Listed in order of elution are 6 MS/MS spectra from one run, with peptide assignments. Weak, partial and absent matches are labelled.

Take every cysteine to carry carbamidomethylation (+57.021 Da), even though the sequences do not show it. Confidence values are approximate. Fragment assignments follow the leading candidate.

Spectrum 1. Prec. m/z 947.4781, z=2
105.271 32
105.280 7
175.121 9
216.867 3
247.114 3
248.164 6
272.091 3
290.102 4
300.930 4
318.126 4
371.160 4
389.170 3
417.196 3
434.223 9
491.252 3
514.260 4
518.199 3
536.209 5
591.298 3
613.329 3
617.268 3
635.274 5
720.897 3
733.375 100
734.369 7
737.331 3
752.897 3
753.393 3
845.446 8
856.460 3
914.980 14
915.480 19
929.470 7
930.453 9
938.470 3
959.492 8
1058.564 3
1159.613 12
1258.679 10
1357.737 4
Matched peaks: 248.164 y2, 491.252 y4, 845.446 y7, 959.492 y8, 1058.564 y9, 1159.613 y10, 1258.679 y11, 752.897 y13²⁺, 290.102 b3, 389.170 b4, 536.209 b5, 635.274 b6, 720.897 y13-CH4SO²⁺, 272.091 b3-H2O, 371.160 b4-H2O, 518.199 b5-H2O, 617.268 b6-H2O, 914.980 p-CH4SO²⁺, 938.470 p-NH3²⁺, 753.393 y13²⁺ isotope, 915.480 p-CH4SO²⁺ isotope
Candidates: {"SDSVM(ox)VVTVNPEKNETK isolated at M+1": "almost certain"}
Modified residues: oxidation on M5
Matched intensity: 37%
Taxon: Carnobacterium divergens
Measured neutral mass: 1892.942 Da (M+1 peak)
Order not shown by the fragments: S1-S3, P11-K13, N14-E15, T16-K17

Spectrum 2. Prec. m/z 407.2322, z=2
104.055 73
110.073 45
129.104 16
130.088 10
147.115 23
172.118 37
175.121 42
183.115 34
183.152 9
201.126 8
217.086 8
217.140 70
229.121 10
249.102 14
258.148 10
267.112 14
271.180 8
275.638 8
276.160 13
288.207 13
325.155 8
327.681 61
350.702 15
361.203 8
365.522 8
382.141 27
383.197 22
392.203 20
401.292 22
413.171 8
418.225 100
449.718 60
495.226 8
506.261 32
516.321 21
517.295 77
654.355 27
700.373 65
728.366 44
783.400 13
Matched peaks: 175.121 y1, 288.207 y2, 401.292 y3, 516.321 y4, 700.373 y6, 201.126 b2, 413.171 b4, 271.180 y2-NH3, 183.115 b2-H2O
Candidates: {"ISD(-h2o)DIIR": "more likely than not", "IS(-h2o)DDIIR": "less likely"}
Measured neutral mass: 812.450 Da

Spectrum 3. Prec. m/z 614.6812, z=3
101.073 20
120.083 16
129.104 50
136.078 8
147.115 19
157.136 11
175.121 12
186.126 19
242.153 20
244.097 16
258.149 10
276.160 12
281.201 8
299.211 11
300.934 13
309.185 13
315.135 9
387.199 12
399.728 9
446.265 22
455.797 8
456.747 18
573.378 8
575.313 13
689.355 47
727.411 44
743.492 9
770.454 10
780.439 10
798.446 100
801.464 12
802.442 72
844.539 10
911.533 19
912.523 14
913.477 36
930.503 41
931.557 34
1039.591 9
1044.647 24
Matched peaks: 147.115 y1, 276.160 y2, 446.265 y4, 575.313 y5, 689.355 y6, 802.442 y7, 930.503 y8, 727.411 b7, 798.446 b8, 399.728 b8²⁺, 911.533 b9, 1039.591 b10, 129.104 y1-H2O, 258.149 y2-H2O, 913.477 y8-NH3, 456.747 y8-H2O²⁺, 780.439 b8-H2O, 770.454 a8, 242.153 int IQ, 244.097 int NE, 101.073 imm Q
Candidates: {"KVEEAGLAIQLNEGLEK isolated at M+1": "almost certain"}
Modified residues: none
Matched intensity: 70%
Taxon: Carnobacterium divergens
Measured neutral mass: 1841.022 Da (M+1 peak)
Order not shown by the fragments: K1-L7, G14-L15

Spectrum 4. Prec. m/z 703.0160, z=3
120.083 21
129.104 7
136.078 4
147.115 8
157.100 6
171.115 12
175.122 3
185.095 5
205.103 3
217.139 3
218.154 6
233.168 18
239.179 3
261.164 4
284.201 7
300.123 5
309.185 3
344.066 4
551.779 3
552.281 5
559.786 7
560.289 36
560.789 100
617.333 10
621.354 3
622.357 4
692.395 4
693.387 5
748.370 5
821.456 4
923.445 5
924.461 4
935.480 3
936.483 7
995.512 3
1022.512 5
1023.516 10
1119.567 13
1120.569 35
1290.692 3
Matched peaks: 147.115 y1, 924.461 y7, 995.512 y8, 923.445 y17²⁺, 261.164 b2, 129.104 y1-H2O, 233.168 a2, 120.083 imm F, 136.078 imm Y
Candidates: {"FLGDTTSFNGAADYEEKLK isolated at M+1": "about even"}
Measured neutral mass: 2106.026 Da (M+1 peak)

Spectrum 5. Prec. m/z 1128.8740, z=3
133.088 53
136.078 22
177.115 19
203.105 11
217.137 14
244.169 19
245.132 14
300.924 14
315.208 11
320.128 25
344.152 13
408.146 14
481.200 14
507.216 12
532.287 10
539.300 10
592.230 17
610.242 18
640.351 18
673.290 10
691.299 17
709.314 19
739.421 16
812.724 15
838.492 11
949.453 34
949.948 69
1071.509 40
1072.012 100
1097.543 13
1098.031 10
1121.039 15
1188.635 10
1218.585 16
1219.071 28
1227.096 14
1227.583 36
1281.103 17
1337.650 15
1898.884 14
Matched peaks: 244.169 y2, 315.208 y3, 539.300 y5, 640.351 y6, 739.421 y7, 838.492 y8, 949.453 y16²⁺, 1071.509 y18²⁺, 1121.039 y19²⁺, 203.105 b2, 481.200 b4, 610.242 b5, 709.314 b6, 1337.650 b12, 592.230 b5-H2O, 691.299 b6-H2O, 320.128 int GFD, 344.152 int DEV, 408.146 int YDE, 507.216 int YDEV, 136.078 imm Y, 949.948 y16²⁺ isotope, 1072.012 y18²⁺ isotope
Candidates: {"TTYDEVLGFDVPFPYDDYENYVVTSHAPK isolated at M+3": "about even", "TTYDEVLGFDVPFPYEDYDNYVVTSHAPK isolated at M+3": "less likely", "TTYDEVLGFDVPFPYDDYEN(deam)YVVTSHAPK isolated at M+2": "less likely"}
Measured neutral mass: 3383.600 Da (M+3 peak)

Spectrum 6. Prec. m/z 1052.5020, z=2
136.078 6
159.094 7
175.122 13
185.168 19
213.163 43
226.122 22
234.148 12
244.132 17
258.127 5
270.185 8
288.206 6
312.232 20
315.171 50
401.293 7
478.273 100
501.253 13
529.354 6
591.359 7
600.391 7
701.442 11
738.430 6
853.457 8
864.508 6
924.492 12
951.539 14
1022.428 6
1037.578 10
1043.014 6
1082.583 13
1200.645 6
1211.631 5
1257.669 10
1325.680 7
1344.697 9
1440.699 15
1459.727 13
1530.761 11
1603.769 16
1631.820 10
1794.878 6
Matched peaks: 175.122 y1, 288.206 y2, 401.293 y3, 529.354 y4, 600.391 y5, 701.442 y6, 864.508 y7, 951.539 y8, 1082.583 y9, 1211.631 y10, 1325.680 y11, 1440.699 y12, 1603.769 y13, 244.132 b2, 315.171 b3, 501.253 b4, 1022.428 b8, 226.122 b2-H2O, 258.127 int AW, 136.078 imm Y, 159.094 imm W
Candidates: {"(carb)-TVAWYDNEMSYTAQLIR": "highly likely"}
Modified residues: carbamylation on the N-terminus
Matched intensity: 44%
Taxon: Carnobacterium divergens
Measured neutral mass: 2102.989 Da
Order not shown by the fragments: T1-V2

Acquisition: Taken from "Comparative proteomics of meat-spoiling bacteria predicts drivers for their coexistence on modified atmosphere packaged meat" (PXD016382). Proteins were proteolysed with trypsin. Instrument: Q Exactive HF-X; fragmentation: HCD.